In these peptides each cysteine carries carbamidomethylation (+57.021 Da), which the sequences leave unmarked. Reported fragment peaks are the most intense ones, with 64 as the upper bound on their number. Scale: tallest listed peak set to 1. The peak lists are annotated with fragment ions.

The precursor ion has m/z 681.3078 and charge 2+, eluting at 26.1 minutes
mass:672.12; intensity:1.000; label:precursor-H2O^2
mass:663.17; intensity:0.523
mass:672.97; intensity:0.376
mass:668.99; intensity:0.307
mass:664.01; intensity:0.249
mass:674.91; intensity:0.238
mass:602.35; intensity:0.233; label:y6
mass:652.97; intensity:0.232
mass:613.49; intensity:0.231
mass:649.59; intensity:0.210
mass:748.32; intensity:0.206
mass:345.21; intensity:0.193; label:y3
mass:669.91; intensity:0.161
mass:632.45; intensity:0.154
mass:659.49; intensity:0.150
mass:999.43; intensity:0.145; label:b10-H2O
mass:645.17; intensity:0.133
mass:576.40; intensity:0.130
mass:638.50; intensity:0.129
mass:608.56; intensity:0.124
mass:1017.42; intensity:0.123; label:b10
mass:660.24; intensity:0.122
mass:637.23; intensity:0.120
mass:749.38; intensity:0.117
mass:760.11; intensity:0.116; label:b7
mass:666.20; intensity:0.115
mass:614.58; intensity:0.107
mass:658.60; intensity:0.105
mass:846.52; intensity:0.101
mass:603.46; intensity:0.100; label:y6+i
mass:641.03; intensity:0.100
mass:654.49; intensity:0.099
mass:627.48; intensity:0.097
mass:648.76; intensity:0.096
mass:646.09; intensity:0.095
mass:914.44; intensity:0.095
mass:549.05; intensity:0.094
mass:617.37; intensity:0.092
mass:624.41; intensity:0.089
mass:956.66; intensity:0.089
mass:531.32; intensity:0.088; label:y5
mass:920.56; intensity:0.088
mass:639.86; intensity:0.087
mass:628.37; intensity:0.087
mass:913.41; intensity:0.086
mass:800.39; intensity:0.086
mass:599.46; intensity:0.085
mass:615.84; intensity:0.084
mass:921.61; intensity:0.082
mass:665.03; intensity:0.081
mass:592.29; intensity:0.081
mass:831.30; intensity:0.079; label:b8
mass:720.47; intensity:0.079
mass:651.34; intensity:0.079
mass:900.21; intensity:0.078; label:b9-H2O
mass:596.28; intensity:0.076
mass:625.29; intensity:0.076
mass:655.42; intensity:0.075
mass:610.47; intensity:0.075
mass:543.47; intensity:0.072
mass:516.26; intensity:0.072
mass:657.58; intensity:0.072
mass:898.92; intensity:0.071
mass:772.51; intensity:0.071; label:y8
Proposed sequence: DEDDDGIASVPTK, medium, 80%; another sequence or form, very low, 20%
Neutral mass: 1360.601 Da

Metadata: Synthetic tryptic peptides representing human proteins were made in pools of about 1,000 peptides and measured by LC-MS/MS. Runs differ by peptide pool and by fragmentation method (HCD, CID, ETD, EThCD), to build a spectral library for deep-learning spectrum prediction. Acquisition: CID on Orbitrap Fusion ETD. Low-resolution MS/MS; allow 0.5 m/z on fragment masses. The sample consists of synthetic peptides.